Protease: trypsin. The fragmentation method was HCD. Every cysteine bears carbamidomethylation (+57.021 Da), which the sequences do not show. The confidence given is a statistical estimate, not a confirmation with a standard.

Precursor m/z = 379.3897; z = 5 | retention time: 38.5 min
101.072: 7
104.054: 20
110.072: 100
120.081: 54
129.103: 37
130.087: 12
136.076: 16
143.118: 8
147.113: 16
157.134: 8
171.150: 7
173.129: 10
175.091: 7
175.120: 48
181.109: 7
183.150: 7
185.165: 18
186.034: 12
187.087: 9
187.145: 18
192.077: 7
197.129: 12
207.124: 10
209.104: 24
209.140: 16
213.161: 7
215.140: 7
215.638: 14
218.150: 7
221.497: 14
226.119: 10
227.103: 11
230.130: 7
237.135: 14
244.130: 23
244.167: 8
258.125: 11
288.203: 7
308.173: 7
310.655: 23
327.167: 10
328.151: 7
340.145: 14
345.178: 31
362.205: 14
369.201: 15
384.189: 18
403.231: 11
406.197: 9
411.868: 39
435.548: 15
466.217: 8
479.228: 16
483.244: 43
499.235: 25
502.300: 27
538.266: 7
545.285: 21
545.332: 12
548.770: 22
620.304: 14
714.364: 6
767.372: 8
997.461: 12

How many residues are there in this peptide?
Number of residues: 16.

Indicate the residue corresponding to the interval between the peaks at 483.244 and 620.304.
Delta = 137.060; match: histidine (H) (residue mass 137.059).

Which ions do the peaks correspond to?
110.07 [imm H]; 120.08 [imm F]; 175.12 [y1]; 483.24 [y4]; 411.87 [y10³⁺]; 345.18 [b3]; 499.24 [y8²⁺]; 209.10 [int. AH]; 244.13 [b2]; 310.66 [y5²⁺]; 548.77 [y9²⁺]; 104.05 [imm M]; 187.15 [int. TI-CO]; 384.19 [y6²⁺]; 479.23 [y12³⁺]; 209.14 [int. HV-CO]; 369.20 [y3]; 435.55 [y11³⁺]; 340.15 [int. MAH]; 620.30 [y5]; 237.14 [int. HV]; 997.46 [y8]; 197.13 [int. TI-H2O]; 227.10 [b2-NH3]; 226.12 [b2-H2O]; 327.17 [b3-H2O]; 767.37 [y6]; 466.22 [y4-NH3]; 308.17 [int. AHV]; 328.15 [b3-NH3]; 181.11 [int. AH-CO]; 215.14 [int. TI]

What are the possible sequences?
KDTIMAHVTEFHNGHR (near certain, 99%)

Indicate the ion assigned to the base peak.
m/z 110.072 is imm H: the immonium ion of histidine.

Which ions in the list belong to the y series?
y1, y3, y4, y5, y6, y8, y9, y10, y11 and y12.

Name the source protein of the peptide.
E3 SUMO-protein ligase ZNF451 (ZNF451, Q9Y4E5), residues 543 to 558.

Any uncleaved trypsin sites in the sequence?
Yes; the enzyme missed 1, after K1.